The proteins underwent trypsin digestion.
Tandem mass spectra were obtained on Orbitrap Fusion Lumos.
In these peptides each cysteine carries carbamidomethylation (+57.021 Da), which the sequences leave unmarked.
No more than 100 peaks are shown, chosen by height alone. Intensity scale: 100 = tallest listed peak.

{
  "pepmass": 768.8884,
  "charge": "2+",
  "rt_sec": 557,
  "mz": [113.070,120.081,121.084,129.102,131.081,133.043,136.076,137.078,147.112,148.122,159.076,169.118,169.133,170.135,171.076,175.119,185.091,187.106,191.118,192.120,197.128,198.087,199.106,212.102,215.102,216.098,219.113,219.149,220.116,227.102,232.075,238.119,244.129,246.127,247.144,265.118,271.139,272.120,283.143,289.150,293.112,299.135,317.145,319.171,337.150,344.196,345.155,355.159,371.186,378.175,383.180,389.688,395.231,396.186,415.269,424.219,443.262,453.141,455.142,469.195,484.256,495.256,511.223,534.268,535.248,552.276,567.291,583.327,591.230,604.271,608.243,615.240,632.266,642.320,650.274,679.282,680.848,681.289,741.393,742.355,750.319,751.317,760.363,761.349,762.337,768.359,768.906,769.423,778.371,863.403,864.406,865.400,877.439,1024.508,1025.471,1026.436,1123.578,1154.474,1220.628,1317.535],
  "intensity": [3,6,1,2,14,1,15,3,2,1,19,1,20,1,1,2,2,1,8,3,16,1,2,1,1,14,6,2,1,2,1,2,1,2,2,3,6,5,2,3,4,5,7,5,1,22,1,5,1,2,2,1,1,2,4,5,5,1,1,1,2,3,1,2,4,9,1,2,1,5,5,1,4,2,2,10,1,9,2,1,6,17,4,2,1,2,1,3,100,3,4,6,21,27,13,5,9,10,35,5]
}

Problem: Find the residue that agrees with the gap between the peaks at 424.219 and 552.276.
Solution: Observed 128.057, residue mass 128.059, matched to glutamine (Q).

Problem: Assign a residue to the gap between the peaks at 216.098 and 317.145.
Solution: The gap comes to 101.047. The residue that fits is threonine (T), residue mass 101.048.

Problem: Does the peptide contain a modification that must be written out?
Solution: Negative.

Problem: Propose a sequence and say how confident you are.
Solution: SAGTPVFVPEQGGYK
Confidence in the match: confident, 99%

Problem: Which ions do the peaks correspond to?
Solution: {"120.08": "Imm-F", "121.08": "Imm-F 13C", "129.10": "y1-H2O", "131.08": "a2", "136.08": "Imm-Y", "137.08": "Imm-Y 13C", "147.11": "y1", "159.08": "b2", "169.13": "internal-PV-CO", "170.14": "internal-PV-CO 13C", "197.13": "internal-PV", "198.09": "b3-H2O", "199.11": "internal-TP", "216.10": "b3", "219.15": "internal-VF-CO", "227.10": "internal-PE", "247.14": "internal-VF", "289.15": "a4", "299.14": "b4-H2O", "317.15": "b4", "337.15": "internal-PEQ-H2O", "344.20": "internal-PVF", "355.16": "internal-PEQ", "389.69": "y7^2", "396.19": "b5-H2O", "424.22": "y4", "443.26": "internal-PVFV", "495.26": "b6-H2O", "535.25": "y5-NH3", "552.28": "y5", "632.27": "internal-PEQGGY", "642.32": "b7-H2O", "680.85": "y13-H2O^2", "741.39": "b8-H2O", "761.35": "y7-NH3", "778.37": "y7", "877.44": "y8", "1024.51": "y9", "1123.58": "y10", "1220.63": "y11"}

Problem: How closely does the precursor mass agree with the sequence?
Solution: The error is +0.2 ppm relative to the theoretical m/z of 768.8883.